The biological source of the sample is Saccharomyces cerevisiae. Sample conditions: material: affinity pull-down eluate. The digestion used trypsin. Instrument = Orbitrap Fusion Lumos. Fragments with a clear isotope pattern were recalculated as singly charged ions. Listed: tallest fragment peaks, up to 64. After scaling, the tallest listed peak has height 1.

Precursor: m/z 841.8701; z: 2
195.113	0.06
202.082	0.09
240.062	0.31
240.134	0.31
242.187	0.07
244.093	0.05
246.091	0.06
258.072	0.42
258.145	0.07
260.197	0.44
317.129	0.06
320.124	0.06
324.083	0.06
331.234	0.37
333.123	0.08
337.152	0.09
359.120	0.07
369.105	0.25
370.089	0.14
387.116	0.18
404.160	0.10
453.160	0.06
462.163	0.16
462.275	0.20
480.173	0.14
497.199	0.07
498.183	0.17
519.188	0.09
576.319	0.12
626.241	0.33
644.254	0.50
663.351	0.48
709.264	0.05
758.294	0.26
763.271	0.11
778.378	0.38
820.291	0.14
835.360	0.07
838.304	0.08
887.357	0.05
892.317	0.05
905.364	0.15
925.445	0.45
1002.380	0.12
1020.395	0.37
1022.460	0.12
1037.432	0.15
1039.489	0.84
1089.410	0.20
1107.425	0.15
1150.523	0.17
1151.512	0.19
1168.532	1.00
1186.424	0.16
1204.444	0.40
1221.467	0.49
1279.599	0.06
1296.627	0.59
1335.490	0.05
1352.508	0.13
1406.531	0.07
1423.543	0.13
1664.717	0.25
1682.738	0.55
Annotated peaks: 1168.532 y10; 1039.489 y9; 1296.627 y11; 1682.738 prec; 644.254 b5; 1221.467 b10; 663.351 y6; 925.445 y8; 260.197 y2; 258.072 b2; 1204.444 b10-NH3; 778.378 y7; 331.234 y3; 1020.395 b8; 626.241 b5-H2O; 240.062 b2-H2O; 240.134 internal-EK-H2O; 758.294 b6; 369.105 b3-H2O; 1089.410 b9-H2O; 462.275 y4; 1151.512 y10-NH3; 387.116 b3; 498.183 b4-NH3; 1150.523 y10-H2O; 905.364 b7; 1107.425 b9; 370.089 b3-NH3; 1352.508 b11; 1423.543 b12; 1022.460 y9-NH3; 1002.380 b8-H2O; 576.319 y5; 404.160 internal-SNMA; 202.082 internal-SN; 333.123 internal-SNM; 1406.531 b12-NH3; 497.199 b4-H2O; 359.120 a3; 242.187 y2-H2O; 258.145 internal-EK; 1279.599 y11-NH3; 317.129 internal-NMA; 246.091 internal-NM; 1335.490 b11-NH3; 887.357 b7-H2O; 244.093 internal-NE
Candidate: [+27.9949]-DNEKENFDSNMAIK
Probability: 0.70
Alternative assignments: something else - 0.30
Observed mass: 1681.726 Da